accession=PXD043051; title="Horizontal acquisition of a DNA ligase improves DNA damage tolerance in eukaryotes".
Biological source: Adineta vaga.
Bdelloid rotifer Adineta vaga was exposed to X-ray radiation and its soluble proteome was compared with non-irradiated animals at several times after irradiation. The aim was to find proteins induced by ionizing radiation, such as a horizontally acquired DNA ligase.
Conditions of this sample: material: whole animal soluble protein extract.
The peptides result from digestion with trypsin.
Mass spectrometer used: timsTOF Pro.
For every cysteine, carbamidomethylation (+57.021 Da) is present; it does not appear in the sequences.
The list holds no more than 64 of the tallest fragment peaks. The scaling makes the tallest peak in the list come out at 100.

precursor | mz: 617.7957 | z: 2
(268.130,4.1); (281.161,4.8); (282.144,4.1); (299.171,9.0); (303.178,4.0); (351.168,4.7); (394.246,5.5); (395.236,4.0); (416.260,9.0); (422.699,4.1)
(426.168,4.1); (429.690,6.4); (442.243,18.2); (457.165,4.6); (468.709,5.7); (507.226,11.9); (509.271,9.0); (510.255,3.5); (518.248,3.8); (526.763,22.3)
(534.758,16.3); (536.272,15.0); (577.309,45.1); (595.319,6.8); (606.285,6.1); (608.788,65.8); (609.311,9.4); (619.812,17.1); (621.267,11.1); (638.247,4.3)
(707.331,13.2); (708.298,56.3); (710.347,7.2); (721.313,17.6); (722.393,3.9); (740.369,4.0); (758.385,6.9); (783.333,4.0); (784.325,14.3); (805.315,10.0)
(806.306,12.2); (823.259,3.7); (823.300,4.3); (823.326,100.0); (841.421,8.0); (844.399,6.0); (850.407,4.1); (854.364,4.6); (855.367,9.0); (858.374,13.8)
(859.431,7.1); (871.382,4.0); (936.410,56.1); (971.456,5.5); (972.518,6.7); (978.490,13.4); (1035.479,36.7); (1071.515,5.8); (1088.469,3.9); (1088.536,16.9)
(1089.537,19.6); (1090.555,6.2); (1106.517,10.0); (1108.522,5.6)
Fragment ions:
m/z 507.226: y4
m/z 621.267: y5
m/z 708.298: y6
m/z 823.326: y7
m/z 936.410: y8
m/z 468.709: y8 2+
m/z 1035.479: y9
m/z 518.248: y9 2+
m/z 1106.517: y10
m/z 299.171: b3
m/z 1088.469: b10
m/z 805.315: y7-H2O
m/z 806.306: y7-NH3
m/z 281.161: b3-H2O
m/z 282.144: b3-NH3
m/z 394.246: b4-H2O
m/z 509.271: b5-H2O
m/z 510.255: b5-NH3
m/z 710.347: b7-H2O
m/z 608.788: precursor-H2O 2+
Peptide call: QAVLDSNCAEK
Probability correct: 0.99
Modifications: only the fixed ones
Molecular formula: C49H83N15O20S
Calculated mass: 1233.5660 Da
Precursor mass error: +8.8 ppm
Explained intensity: 51%
Cleavages seen: 8 of 10
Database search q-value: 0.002
Peptide ends: one end was not made by the enzyme